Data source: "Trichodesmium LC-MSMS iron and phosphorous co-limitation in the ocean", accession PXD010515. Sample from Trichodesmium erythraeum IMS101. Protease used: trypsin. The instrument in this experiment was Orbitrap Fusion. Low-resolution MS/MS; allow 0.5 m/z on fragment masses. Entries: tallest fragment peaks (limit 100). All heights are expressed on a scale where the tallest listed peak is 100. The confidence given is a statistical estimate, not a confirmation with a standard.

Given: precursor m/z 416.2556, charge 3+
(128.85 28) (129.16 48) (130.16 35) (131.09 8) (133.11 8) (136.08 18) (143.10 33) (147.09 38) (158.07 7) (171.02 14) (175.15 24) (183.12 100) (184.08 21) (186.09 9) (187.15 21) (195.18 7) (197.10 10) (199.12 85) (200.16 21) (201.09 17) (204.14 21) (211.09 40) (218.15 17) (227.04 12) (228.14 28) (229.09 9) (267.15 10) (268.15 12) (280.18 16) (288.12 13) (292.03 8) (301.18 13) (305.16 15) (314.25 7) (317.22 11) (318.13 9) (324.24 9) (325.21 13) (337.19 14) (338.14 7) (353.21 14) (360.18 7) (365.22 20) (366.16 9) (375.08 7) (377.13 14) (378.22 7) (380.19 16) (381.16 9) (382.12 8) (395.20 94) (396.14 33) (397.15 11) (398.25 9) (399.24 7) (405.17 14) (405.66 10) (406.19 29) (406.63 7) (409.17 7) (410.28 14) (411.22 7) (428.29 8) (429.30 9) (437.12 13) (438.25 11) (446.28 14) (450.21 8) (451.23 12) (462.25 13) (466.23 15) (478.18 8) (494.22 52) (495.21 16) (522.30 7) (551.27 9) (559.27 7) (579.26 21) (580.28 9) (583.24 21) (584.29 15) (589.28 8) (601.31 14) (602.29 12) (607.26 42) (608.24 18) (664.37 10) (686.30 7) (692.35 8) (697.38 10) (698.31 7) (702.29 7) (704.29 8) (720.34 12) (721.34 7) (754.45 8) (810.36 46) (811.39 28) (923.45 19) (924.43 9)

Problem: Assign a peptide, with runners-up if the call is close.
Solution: IIPLGGLHEIGK (near certain)

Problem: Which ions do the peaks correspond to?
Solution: a2 = 199.12; b5 = 494.22; y8 = 810.36; y1 = 147.09; y8 M+1 = 811.39; y2 = 204.14; y5 = 583.24; y9 = 923.45; b5 M+1 = 495.21; a5 or b9++ = 466.23; y4 = 446.28; y7++ = 377.13; y9++ = 462.25; b2 = 227.04; y3 = 317.22; b7 = 664.37; y8++ = 405.66; y9 M+1 = 924.43; b3 = 324.24; b6 = 551.27; y2-H2O = 186.09; b10++ = 522.30

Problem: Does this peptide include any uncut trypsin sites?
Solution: Zero.

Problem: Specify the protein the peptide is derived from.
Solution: Ribonuclease J (rnj, Q118P1), residues 12 to 23.